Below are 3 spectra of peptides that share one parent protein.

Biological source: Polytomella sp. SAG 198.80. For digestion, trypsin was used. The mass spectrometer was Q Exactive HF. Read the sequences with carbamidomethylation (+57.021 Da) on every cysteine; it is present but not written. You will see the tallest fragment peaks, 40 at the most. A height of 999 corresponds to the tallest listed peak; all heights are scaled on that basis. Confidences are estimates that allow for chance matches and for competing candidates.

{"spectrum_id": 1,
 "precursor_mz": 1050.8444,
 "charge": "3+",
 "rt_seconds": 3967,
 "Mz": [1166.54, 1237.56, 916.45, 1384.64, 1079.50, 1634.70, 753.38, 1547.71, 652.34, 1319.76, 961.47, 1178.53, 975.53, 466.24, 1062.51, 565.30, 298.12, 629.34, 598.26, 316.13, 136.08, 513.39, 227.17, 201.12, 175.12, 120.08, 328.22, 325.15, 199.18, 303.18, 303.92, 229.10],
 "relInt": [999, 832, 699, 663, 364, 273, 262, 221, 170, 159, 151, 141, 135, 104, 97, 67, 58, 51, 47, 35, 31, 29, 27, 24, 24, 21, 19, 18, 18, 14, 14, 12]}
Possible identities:
* ILTPSSASAFVVDPMSYFASYYTSVYQR: very strong
Annotation: 120.08: immonium F, 136.08: immonium Y, 175.12: y1, 199.18: a2, 227.17: b2, 229.10: internal PM, 298.12: internal PMS-H2O, 303.18: y2, 316.13: internal PMS, 328.22: b3, 466.24: y3, 565.30: y4, 652.34: y5, 753.38: y6, 916.45: y7, 975.53: b10, 1079.50: y8, 1166.54: y9, 1237.56: y10, 1384.64: y11, 1547.71: y12

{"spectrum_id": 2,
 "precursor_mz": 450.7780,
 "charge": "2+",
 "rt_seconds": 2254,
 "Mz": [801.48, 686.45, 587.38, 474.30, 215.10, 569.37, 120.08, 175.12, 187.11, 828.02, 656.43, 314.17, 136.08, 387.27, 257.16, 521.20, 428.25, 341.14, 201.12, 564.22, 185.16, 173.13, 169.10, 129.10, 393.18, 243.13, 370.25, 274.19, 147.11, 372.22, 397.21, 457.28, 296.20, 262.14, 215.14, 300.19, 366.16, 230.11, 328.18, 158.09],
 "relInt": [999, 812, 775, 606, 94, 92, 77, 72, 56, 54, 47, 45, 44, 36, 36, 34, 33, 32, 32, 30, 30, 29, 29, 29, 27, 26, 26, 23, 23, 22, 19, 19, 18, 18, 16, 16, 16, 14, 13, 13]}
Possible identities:
* VDVLSLVR: very strong
Annotation: 158.09: y1-NH3, 173.13: internal LS-CO, 175.12: y1, 187.11: a2, 201.12: internal LS, 215.10: b2, 257.16: y2-NH3, 274.19: y2, 300.19: internal VLS, 314.17: b3, 328.18: internal DVL, 370.25: y3-NH3, 387.27: y3, 457.28: y4-NH3, 474.30: y4, 569.37: y5-H2O, 587.38: y5, 686.45: y6, 801.48: y7

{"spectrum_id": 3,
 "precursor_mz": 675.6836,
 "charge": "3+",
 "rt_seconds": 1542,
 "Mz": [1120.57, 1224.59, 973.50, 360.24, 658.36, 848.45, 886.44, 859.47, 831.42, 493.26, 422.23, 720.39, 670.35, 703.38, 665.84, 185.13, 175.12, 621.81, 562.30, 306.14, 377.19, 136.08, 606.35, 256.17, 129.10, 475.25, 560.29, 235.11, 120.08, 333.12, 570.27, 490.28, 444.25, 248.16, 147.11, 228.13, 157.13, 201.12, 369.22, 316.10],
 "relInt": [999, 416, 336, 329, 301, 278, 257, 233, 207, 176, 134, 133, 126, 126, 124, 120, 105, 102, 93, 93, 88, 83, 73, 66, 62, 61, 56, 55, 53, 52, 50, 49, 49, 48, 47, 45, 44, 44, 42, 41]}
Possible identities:
* IAAYAPTLGATM[Oxidation]QNIASSTK: very strong
Annotation: 129.10: y1-H2O, 136.08: immonium Y, 147.11: y1, 157.13: a2, 185.13: b2, 248.16: y2, 256.17: b3, 306.14: internal AAY, 422.23: y4, 475.25: y5-H2O, 493.26: y5, 606.35: y6, 670.35: b7-H2O, 720.39: y7, 831.42: y8-NH3, 848.45: y8, 1224.59: y12

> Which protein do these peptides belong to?
Uncharacterized protein (PPAR00522_LOCUS11476, A0A7S0UXZ8, Polytomella parva).

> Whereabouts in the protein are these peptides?
IAAYAPTLGATMQNIASSTK (376-395), VDVLSLVR (411-418), ILTPSSASAFVVDPMSYFASYYTSVYQR (505-532).

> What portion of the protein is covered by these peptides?
Residues covered: 56; residues in the protein: 835; coverage: 7%.